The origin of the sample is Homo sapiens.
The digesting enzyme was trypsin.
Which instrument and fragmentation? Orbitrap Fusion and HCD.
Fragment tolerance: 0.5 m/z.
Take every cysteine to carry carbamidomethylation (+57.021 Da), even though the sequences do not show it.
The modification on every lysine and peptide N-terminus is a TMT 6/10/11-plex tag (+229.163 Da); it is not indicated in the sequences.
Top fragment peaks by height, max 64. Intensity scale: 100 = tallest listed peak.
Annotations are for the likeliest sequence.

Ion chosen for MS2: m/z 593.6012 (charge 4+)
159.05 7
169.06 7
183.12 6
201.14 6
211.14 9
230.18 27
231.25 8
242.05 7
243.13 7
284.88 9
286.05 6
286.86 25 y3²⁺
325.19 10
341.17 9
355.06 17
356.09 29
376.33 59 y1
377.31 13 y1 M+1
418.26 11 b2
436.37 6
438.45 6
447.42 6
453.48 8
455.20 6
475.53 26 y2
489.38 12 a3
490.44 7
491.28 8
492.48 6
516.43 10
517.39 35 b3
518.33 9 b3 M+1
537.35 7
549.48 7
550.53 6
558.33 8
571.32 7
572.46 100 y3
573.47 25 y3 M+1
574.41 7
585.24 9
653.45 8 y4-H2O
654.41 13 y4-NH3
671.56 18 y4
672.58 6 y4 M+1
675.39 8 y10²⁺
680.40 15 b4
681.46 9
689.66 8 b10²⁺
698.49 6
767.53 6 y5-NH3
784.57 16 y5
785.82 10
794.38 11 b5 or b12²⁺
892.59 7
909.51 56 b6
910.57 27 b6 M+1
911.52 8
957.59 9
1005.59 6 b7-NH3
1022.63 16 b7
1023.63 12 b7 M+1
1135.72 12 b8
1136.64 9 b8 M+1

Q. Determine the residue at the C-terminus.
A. Lysine [K].

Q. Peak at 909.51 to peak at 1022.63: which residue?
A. The step is 113.12; leucine or isoleucine (L/I) has residue mass 113.08 and matches it.

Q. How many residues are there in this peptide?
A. 17 residues long.

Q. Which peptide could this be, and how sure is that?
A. {"GMVYNDLLQNPLLVPVK": 0.99}

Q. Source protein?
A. Ribosome biogenesis protein BOP1 (BOP1, Q14137), residues 692 to 708.

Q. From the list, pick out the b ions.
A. b2, b3, b4, b6, b7, b8 and b10.